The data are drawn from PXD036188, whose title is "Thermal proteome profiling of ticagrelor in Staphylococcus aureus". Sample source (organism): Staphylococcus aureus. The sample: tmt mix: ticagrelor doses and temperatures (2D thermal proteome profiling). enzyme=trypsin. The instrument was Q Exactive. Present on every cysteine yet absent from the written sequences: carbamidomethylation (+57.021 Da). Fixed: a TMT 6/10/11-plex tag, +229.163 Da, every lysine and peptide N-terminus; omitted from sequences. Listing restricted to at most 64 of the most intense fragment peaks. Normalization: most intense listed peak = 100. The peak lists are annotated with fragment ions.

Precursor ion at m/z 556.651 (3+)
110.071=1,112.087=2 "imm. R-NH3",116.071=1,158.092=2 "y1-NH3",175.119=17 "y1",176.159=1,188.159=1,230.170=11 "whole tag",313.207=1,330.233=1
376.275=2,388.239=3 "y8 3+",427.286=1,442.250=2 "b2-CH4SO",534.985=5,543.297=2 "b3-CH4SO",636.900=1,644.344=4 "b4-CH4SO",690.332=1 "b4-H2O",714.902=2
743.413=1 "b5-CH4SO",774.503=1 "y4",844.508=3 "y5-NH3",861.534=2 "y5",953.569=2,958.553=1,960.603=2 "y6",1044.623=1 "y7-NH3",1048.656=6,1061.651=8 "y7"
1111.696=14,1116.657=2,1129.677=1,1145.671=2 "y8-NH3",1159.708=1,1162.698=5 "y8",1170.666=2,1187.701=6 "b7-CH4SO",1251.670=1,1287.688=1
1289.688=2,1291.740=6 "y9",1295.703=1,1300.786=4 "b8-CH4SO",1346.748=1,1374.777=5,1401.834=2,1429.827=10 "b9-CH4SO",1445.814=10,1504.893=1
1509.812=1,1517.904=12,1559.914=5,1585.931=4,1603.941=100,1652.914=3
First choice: M[+15.9949]ETTVSKLER 99%
PTMs: oxidation on M1
Molecular formula: C65[13C]8H128N16[15N]2O23S
Explained intensity: 32%
Bond coverage: 7 of 9